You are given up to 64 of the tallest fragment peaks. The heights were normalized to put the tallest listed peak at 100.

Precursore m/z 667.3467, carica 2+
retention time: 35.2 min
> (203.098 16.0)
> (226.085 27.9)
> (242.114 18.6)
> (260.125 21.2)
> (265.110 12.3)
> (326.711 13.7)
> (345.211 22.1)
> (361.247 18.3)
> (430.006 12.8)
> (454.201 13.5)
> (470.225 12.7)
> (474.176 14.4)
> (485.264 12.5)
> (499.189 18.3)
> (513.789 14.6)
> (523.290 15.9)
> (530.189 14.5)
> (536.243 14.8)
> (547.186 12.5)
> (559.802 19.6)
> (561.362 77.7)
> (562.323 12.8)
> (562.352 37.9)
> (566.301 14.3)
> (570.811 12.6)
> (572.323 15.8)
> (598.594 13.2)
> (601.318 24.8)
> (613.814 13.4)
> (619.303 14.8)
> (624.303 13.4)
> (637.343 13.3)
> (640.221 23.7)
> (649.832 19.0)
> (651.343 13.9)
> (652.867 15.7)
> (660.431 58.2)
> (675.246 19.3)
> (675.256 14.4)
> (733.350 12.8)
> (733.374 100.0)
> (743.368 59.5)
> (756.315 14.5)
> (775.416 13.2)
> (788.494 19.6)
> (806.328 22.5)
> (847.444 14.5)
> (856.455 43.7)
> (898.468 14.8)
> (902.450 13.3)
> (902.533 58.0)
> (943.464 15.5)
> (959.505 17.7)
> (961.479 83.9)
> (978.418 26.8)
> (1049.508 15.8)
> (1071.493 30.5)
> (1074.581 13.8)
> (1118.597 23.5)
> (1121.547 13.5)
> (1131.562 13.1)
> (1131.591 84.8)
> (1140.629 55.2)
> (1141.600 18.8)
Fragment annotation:
- 242.11: b(3)-H2O+
- 260.13: b(3)+
- 470.23: b(5)-H2O+
- 566.30: y(10)++
- 601.32: b(6)+
- 733.37: y(6)+
- 943.46: y(8)-H2O+
- 961.48: y(8)+
- 1074.58: y(9)+
- 1131.59: y(10)+
Candidate sequences:
  TTGIDISEEQIK - 0.90
Formula: C56H96N14O23
Monoisotopic mass: 1332.6773 Da
Mass error: +1.2 ppm
Explained intensity: 25%
Measured neutral mass: 1332.679 Da
Residues whose order the peaks leave open: D5-I6, S7-K12

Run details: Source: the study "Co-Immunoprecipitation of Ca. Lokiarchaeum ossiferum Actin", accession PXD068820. The specimen is from Candidatus Lokiarchaeum ossiferum. Enzyme: trypsin. Instrument of acquisition: timsTOF HT.